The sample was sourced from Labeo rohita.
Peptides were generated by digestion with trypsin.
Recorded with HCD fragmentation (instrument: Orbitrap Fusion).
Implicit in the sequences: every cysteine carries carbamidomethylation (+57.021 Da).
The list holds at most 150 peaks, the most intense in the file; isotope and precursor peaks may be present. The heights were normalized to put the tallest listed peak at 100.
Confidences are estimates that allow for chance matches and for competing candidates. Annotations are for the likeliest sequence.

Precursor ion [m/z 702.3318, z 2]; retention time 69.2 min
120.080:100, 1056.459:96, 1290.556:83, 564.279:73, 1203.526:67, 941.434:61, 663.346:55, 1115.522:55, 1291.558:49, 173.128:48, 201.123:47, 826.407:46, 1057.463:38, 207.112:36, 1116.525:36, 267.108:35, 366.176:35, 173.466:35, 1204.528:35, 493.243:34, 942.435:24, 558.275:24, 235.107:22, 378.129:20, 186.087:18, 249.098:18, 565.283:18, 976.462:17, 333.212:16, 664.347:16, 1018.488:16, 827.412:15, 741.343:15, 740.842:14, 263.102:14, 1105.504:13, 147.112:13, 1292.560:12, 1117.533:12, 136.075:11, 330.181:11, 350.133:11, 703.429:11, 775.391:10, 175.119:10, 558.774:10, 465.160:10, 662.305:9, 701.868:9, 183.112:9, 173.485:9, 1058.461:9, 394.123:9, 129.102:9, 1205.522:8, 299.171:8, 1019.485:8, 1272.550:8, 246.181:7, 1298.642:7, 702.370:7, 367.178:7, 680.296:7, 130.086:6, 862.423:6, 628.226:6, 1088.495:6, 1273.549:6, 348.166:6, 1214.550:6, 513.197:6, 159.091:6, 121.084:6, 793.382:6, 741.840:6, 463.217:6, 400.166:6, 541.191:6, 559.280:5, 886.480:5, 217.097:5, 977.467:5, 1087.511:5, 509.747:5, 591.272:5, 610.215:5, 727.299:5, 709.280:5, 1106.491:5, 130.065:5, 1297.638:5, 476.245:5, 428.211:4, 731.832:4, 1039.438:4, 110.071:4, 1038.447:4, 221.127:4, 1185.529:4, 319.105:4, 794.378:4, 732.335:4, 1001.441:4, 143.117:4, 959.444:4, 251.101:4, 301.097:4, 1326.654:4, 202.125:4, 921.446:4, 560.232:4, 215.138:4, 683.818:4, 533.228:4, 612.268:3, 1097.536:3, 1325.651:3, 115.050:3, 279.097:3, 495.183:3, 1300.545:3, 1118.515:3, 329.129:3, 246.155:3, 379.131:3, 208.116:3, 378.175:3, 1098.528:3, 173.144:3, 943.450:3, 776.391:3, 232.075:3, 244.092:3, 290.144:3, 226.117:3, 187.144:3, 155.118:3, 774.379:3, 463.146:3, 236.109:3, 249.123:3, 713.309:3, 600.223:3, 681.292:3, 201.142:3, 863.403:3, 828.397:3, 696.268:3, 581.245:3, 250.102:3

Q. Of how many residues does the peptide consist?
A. Peptide length = 12 residues.

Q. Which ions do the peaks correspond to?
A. 147.112 [y1 +K]; 246.181 [y2 +V]; 333.212 [y3 +S]; 493.243 [y4 +C]; 564.279 [y5 +A]; 663.346 [y6 +V]; 826.407 [y7 +Y]; 941.434 [y8 +D]; 1056.459 [y9 +D]; 1203.526 [y10 +F]; 1290.556 [y11 +S]; 201.123 [b2 +IS]; 463.217 [b4 +FD]; 129.102 [y1-H2O]; 130.086 [y1-NH3]; 1038.447 [y9-H2O]; 1039.438 [y9-NH3]; 1185.529 [y10-H2O]; 1272.550 [y11-H2O]; 183.112 [b2-H2O]; 330.181 [b3-H2O]; 560.232 [b5-H2O]; 173.128 [a2]; 207.112 [int SF-CO]; 217.097 [int SF-H2O]; 232.075 [int AC]; 235.107 [int SF]; 251.101 [int DY-CO]; 263.102 [int FD]; 279.097 [int DY]; 301.097 [int ACS-H2O]; 319.105 [int ACS]; 350.133 [int SFD]; 378.129 [int FDD]; 394.123 [int DDY]; 465.160 [int SFDD]; 541.191 [int FDDY]; 120.080 [F immonium]; 136.075 [Y immonium]; 121.084 [F immonium isotope]; 202.125 [b2 isotope]; 208.116 [int SF-CO isotope]; 236.109 [int SF isotope]; 379.131 [int FDD isotope]; 565.283 [y5 isotope]; 664.347 [y6 isotope]; 827.412 [y7 isotope]; 942.435 [y8 isotope]; 1057.463 [y9 isotope]; 1058.461 [y9 2nd isotope]; 1204.528 [y10 isotope]; 1205.522 [y10 2nd isotope]; 1273.549 [y11-H2O isotope]; 1291.558 [y11 isotope]; 1292.560 [y11 2nd isotope]

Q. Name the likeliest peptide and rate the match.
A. ISFDDYVACSVK
Reliability: 99%
Likely interfering peptide: EHVPEDFRPTTGNPLPPQIFNEDR [z=4] - 175.119 [y1]; 267.108 [b2]; 290.144 [y2]; 366.176 [b3]; 533.228 [y4]; 680.296 [y5]; 793.382 [y6]; 1018.488 [y8]